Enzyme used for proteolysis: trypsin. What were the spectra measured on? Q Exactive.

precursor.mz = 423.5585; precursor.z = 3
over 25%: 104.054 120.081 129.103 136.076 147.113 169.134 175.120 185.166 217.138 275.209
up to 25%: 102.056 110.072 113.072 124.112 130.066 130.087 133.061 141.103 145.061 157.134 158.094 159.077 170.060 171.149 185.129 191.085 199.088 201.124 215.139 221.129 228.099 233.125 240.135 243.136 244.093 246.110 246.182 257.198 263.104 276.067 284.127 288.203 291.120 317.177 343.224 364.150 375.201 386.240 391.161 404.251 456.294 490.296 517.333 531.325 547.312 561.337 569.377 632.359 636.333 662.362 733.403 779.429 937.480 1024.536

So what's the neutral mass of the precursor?
(m/z − 1.00728) × 3 = 1267.654 Da.

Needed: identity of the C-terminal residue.
Lysine, K.

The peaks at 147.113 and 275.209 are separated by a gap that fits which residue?
Observed 128.096, residue mass 128.095, matched to lysine (K).

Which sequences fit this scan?
* IMSGTFDLEKK 0.99

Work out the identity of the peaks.
102.056: Imm-E
104.054: Imm-M
120.081: Imm-F
129.103: y1-H2O
130.087: y1-NH3
147.113: y1
217.138: a2
228.099: int SGT-H2O
246.110: int SGT
257.198: y2-H2O
275.209: y2
364.150: int TFD
386.240: y3-H2O
404.251: y3
517.333: y4
632.359: y5
779.429: y6
1024.536: y9